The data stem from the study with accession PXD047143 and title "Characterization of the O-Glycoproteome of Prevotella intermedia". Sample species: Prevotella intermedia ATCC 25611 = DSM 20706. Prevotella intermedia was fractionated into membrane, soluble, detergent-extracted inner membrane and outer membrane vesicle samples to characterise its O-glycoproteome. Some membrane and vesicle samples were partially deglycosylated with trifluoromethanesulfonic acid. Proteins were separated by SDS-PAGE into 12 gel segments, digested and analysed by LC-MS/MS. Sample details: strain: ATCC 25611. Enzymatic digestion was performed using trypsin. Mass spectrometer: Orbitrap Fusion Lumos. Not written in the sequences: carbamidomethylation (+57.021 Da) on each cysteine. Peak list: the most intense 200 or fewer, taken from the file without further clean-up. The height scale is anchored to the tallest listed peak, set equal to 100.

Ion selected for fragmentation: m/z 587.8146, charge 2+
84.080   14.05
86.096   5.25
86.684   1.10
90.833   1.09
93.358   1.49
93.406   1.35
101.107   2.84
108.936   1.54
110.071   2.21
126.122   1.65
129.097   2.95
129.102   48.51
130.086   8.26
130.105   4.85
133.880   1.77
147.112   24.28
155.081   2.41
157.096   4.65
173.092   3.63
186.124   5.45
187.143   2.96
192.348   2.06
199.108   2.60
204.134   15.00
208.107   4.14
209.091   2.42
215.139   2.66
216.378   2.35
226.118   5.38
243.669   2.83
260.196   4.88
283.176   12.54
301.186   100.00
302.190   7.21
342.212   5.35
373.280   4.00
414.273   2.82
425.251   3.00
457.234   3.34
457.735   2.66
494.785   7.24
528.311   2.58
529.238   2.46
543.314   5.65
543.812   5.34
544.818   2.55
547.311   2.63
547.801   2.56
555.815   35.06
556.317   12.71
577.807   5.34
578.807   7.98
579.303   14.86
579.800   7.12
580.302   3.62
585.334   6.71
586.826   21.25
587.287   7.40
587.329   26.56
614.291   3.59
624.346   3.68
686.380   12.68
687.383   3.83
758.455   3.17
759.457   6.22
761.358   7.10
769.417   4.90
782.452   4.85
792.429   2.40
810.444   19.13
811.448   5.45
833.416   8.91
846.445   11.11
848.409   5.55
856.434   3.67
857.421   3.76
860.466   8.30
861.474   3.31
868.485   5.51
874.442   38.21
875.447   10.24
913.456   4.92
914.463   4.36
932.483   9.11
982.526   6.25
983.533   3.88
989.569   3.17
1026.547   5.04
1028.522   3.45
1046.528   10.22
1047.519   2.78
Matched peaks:
y1 147.112
y2 204.134
y3 301.186
y4 414.273
y6 528.311
y7 585.334
y8 686.380
y9 833.416
y10 932.483
y11 1046.528
b3 342.212
b8 761.358
b9 874.442
b11 1028.522
y1-H2O 129.102
y1-NH3 130.086
y2-H2O 186.124
y3-H2O 283.176
y9-CH4SO 769.417
y10-CH4SO 868.485
y11-CH4SO 982.526
b2-NH3 226.118
b4-CH4SO 425.251
b9-CH4SO 810.444
b9-H2O 856.434
b9-NH3 857.421
a1 101.107
a9 846.445
parent-CH4SO^2 555.815
parent-H2O^2 578.807
parent-NH3^2 579.303
PG internal 155.081
immonium K-NH3 84.080
immonium L/I 86.096
y1-H2O+i 130.105
y3+i 302.190
parent-CH4SO^2+i 556.317
parent-NH3^2+i 579.800
parent-NH3^2+2i 580.302
y8+i 687.383
b9-CH4SO+i 811.448
b9+i 875.447
y11-CH4SO+i 983.533
Match: KNVM(+15.99)TGGGLPGK
Reliability: 0.99
Modified residues: oxidation on M4
Calculated mass: 1173.6176 Da
Matched intensity: 71%
Protein's organism: Prevotella intermedia
Precursor neutral mass: 1173.615 Da
Order taken from the database: none
Probably co-isolated: SPKDEKDIIK (2+, m/z 586.83): y2 260.196, y3 373.280, y7 860.466, b8 913.456, b9 1026.547